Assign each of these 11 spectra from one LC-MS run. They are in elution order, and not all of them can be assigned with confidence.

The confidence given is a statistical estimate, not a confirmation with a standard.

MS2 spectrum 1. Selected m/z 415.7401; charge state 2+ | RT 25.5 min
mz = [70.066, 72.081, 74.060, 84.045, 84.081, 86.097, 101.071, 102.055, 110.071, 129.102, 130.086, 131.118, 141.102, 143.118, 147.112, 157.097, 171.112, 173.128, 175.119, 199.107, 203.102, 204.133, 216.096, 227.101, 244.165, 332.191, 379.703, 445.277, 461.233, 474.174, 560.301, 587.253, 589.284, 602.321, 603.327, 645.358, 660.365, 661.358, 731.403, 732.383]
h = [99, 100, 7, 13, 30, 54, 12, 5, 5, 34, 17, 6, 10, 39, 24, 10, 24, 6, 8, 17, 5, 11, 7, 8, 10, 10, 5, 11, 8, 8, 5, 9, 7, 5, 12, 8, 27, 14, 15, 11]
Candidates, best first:
- VASQLGQK	99%
Cleavages seen: 5 of 7 | Protein: Pyrroline-5-carboxylate reductase (PRO3, P32263) | Stretches of unproven order: S3-Q4, G6-Q7
Fragment assignments:
- y1, 147.112
- y3, 332.191
- y4, 445.277
- y6, 660.365
- y7, 731.403
- b2, 171.112
- y1-18, 129.102
- y1-17, 130.086
- a2, 143.118
- int SQ, 216.096
- imm. V, 72.081
- imm. Q-17, 84.045
- imm. K-17, 84.081
- imm. L/I, 86.097
- imm. Q, 101.071

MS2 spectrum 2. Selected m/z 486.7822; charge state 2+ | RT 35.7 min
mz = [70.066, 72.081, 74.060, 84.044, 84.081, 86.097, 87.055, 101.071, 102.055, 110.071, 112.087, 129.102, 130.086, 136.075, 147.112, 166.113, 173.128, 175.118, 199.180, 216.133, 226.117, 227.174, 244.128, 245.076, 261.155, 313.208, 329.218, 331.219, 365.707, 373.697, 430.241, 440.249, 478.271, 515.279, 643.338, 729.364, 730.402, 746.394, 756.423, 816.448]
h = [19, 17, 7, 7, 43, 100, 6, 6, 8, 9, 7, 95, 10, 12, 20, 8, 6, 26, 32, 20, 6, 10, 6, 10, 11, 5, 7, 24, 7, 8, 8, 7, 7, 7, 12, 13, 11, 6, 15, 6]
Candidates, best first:
- LLNSVDRR	98%
Cleavages seen: 4 of 7 | Protein: Leucine aminopeptidase 2 (LAP2, Q10740) | Stretches of unproven order: N3-D6
Fragment assignments:
- y1, 175.118
- y2, 331.219
- y6, 746.394
- y6^2+, 373.697
- y7^2+, 430.241
- b2, 227.174
- y2-18, 313.208
- y6-17, 729.364
- a2, 199.180
- precursor-17^2+, 478.271
- imm. V, 72.081
- imm. L/I, 86.097
- imm. N, 87.055
- imm. R-17, 112.087

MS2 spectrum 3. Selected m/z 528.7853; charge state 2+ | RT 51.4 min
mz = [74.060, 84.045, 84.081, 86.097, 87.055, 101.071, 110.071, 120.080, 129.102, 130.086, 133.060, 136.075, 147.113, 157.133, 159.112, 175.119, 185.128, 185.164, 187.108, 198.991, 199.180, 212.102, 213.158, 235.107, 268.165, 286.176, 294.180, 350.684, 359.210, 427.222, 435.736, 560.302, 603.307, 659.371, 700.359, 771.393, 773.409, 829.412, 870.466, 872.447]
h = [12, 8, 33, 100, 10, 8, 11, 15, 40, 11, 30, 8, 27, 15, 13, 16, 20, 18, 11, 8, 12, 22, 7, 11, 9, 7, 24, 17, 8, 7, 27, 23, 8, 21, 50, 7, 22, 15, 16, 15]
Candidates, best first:
- VSPNVGDQLK	99%
Cleavages seen: 5 of 9 | Protein: SIT4-associating protein SAP185 (SAP185, P40856) | Stretches of unproven order: V1-S2, G6-L9
Fragment assignments:
- y1, 147.113
- y5, 560.302
- y6, 659.371
- y7, 773.409
- y8, 870.466
- y8^2+, 435.736
- b2, 187.108
- y1-18, 129.102
- y1-17, 130.086
- y8-17^2+, 427.222
- a2, 159.112
- imm. Q-17, 84.045
- imm. K-17, 84.081
- imm. L/I, 86.097
- imm. N, 87.055
- imm. Q, 101.071

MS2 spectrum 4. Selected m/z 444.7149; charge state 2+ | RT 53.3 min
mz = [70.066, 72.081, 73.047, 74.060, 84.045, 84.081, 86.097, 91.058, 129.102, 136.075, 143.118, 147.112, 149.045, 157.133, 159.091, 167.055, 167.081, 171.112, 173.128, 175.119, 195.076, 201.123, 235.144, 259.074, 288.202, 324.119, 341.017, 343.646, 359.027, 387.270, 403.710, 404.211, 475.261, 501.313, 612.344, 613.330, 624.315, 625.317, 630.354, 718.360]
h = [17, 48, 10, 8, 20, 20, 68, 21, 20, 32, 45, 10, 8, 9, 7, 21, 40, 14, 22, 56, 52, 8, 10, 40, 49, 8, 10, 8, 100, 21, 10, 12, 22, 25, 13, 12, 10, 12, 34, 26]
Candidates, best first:
- [Gln->pyro-Glu]-QM[Oxidation]ENVLR	99%
Cleavages seen: 5 of 6 | Protein: Eukaryotic translation initiation factor 2 subunit beta (SUI3, P09064) | Stretches of unproven order: Q1-M2
Fragment assignments:
- y1, 175.119
- y2, 288.202
- y3, 387.270
- y4, 501.313
- y5, 630.354
- b2, 259.074
- y5-18, 612.344
- y5-17, 613.330
- b2-64, 195.076
- b3-64, 324.119
- a1, 84.045
- imm. V, 72.081
- imm. L/I, 86.097

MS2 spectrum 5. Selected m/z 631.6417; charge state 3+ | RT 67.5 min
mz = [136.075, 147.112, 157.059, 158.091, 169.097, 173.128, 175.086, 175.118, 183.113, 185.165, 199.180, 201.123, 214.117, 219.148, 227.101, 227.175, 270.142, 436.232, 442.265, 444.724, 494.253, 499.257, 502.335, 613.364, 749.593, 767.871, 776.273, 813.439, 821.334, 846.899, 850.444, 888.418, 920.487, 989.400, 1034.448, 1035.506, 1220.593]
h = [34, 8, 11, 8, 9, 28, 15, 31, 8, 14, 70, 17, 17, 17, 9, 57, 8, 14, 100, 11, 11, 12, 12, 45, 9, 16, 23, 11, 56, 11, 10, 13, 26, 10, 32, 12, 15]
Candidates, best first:
- LSSAENANADLENKFNR	90%
Cleavages seen: 7 of 16 | Protein: Protein MLP2 (MLP2, P40457) | Stretches of unproven order: L1-S2, S3-A4, E5-A7, N8-A9, L11-K14, F15-N16
Fragment assignments:
- y1, 175.118
- y3, 436.232
- y7, 920.487
- y8, 1035.506
- y10, 1220.593
- y13^2+, 767.871
- y15^2+, 846.899
- b2, 201.123
- y1-17, 158.091
- b2-18, 183.113
- b3-18, 270.142
- a2, 173.128

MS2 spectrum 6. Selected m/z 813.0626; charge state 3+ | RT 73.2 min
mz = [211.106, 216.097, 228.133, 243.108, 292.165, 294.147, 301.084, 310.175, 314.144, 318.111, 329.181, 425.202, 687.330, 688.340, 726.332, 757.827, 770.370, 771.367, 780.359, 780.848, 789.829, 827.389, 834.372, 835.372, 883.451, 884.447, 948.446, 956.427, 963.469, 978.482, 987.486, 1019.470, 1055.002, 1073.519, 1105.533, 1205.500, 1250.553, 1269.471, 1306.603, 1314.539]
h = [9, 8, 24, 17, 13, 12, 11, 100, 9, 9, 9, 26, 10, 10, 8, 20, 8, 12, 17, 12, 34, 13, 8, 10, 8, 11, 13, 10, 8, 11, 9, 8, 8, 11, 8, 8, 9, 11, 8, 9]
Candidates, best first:
- INTAEIDRPEVATAETTTTEM[Oxidation]K	90%
Cleavages seen: 7 of 21 | Protein: Sensitive to high expression protein 9, mitochondrial (SHE9, Q04172) | Stretches of unproven order: I1-N2, E5-A14, T17-E20, M21-K22
Fragment assignments:
- y2, 294.147
- y6, 726.332
- y7, 827.389
- y8, 956.427
- y18^2+, 1019.470
- y19^2+, 1055.002
- y20^2+, 1105.533
- b2, 228.133
- b3, 329.181
- y18-64^2+, 987.486
- b2-17, 211.106

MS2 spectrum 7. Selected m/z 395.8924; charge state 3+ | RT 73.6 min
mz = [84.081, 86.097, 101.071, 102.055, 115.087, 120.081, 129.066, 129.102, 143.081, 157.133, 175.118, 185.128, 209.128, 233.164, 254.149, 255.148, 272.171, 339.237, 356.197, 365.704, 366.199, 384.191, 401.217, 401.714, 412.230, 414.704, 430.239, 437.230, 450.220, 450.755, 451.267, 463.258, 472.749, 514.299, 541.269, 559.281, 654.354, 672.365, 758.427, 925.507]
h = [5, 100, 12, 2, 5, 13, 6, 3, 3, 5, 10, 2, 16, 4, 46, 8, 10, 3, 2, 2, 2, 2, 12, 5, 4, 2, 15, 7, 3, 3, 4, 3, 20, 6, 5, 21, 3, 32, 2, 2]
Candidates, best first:
- KINASELASPR	80%
- KINASLEASPR	15%
Fragment assignments for the first candidate:
- y1, 175.118
- y2, 272.171
- y4, 430.239
- y6, 672.365
- b5, 514.299
- y4-18, 412.230
- y6-18, 654.354
- int LA-28, 157.133
- int LA, 185.128
- imm. K-17, 84.081
- imm. L/I, 86.097
- imm. E, 102.055

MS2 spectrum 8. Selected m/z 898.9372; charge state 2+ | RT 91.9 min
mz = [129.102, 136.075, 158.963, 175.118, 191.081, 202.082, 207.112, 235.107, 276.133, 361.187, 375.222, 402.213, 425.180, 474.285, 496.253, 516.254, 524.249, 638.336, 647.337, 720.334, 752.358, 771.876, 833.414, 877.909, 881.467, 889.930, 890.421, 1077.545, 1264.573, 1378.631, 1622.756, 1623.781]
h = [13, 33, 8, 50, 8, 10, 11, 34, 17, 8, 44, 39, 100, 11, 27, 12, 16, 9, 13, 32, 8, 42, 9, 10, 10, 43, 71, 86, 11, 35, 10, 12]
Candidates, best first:
- NSSTSSRPFSVNNPFR	90%
Cleavages seen: 7 of 15 | Protein: Protein PAL1 (PAL1, Q05518) | Stretches of unproven order: N1-S2, S3-R7, P8-F9, S10-V11, P14-F15
Fragment assignments:
- y1, 175.118
- y5, 647.337
- y7, 833.414
- y9, 1077.545
- b2, 202.082
- b7, 720.334
- b12, 1264.573
- b13, 1378.631
- b15, 1622.756
- y3-17, 402.213
- y4-17, 516.254
- precursor-18^2+, 889.930
- precursor-17^2+, 890.421
- int FS-28, 207.112
- int FS, 235.107

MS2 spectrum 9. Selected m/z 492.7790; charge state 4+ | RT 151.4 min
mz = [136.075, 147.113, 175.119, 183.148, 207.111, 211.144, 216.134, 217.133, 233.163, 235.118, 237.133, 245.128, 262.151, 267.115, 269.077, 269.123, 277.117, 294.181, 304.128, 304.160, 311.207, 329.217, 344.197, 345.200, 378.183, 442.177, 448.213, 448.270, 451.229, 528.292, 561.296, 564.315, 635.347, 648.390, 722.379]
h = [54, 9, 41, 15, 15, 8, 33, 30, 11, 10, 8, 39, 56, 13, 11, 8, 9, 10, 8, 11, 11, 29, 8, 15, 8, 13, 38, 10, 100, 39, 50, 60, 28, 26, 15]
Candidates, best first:
- SKLPTKPIFSFSALFER	99%
Cleavages seen: 8 of 16 | Protein: Oxidant-induced cell-cycle arrest protein 5 (OCA5, P38738) | Stretches of unproven order: S1-K2, P4-F11
Fragment assignments:
- y1, 175.119
- y2, 304.160
- y3, 451.229
- y4, 564.315
- y5, 635.347
- y6, 722.379
- b2, 216.134
- b3, 329.217
- b3-18, 311.207

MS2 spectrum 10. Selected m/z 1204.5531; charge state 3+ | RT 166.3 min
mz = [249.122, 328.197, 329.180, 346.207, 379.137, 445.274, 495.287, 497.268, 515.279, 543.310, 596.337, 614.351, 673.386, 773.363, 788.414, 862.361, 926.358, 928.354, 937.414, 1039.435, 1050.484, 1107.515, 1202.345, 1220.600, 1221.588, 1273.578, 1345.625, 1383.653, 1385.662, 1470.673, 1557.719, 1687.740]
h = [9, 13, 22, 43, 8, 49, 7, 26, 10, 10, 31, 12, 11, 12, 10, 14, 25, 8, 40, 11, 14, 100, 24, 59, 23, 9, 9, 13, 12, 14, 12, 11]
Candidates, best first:
- ATGATLVSSMSNLEGEETFESSYLGLC[Methylthio]DEVVQAK	90%
Cleavages seen: 13 of 33 | Protein: T-complex protein 1 subunit alpha (TCP1, P12612) | Stretches of unproven order: A1-L6, M10-E20, C27-D28, E29-V30, Q32-K34
Fragment assignments:
- y3, 346.207
- y4, 445.274
- y6, 673.386
- y8, 937.414
- y9, 1050.484
- y10, 1107.515
- y11, 1220.600
- y12, 1383.653
- y13, 1470.673
- y14, 1557.719
- b6, 515.279
- b7, 614.351
- b9, 788.414
- y3-17, 329.180
- y6-18^2+, 328.197
- b6-18, 497.268
- b7-18, 596.337
- b14-17, 1345.625
- int TF, 249.122

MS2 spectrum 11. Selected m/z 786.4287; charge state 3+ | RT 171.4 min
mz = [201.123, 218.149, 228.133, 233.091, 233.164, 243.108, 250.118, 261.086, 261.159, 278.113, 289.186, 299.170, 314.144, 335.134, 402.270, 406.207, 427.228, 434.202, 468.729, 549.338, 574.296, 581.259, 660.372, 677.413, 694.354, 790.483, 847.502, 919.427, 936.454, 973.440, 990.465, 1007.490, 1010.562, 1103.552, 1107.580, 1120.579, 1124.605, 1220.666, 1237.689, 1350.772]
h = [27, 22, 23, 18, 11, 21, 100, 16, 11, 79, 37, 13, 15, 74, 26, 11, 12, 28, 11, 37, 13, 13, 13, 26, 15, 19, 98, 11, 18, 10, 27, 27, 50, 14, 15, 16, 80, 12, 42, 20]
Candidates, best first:
- NYGVFLNQALINYGLQFLAAK	99%
Cleavages seen: 15 of 20 | Protein: Serine--tRNA ligase, cytoplasmic (SES1, P07284) | Stretches of unproven order: N1-Y2, F5-L6, N7-Q8, L15-Q16, A20-K21
Fragment assignments:
- y2, 218.149
- y3, 289.186
- y4, 402.270
- y5, 549.338
- y7, 790.483
- y8, 847.502
- y9, 1010.562
- y10, 1124.605
- y11, 1237.689
- y12, 1350.772
- b2, 278.113
- b3, 335.134
- b4, 434.202
- b6, 694.354
- b8, 936.454
- b9, 1007.490
- b10, 1120.579
- y2-17, 201.123
- y6-17, 660.372
- y10-17, 1107.580
- y11-17, 1220.666
- b2-17, 261.086
- b8-17, 919.427
- b9-17, 990.465
- b10-17, 1103.552
- a2, 250.118
- a4, 406.207
- int LN, 228.133
- int FL-28, 233.164
- int NQ, 243.108
- int FL, 261.159
- int GLQ, 299.170
- int NQA, 314.144
- int LNQA, 427.228

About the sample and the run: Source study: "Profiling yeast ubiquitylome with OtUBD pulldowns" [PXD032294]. Taxon: Saccharomyces cerevisiae. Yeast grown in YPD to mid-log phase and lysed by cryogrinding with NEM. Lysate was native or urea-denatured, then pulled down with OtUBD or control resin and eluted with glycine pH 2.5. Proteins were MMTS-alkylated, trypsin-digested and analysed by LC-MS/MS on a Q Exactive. Sample conditions: material: whole cell lysate, affinity pulldown eluate; medium: YPD; time: mid-exponential phase. Digestion enzyme: trypsin. Instrument of acquisition: Q Exactive.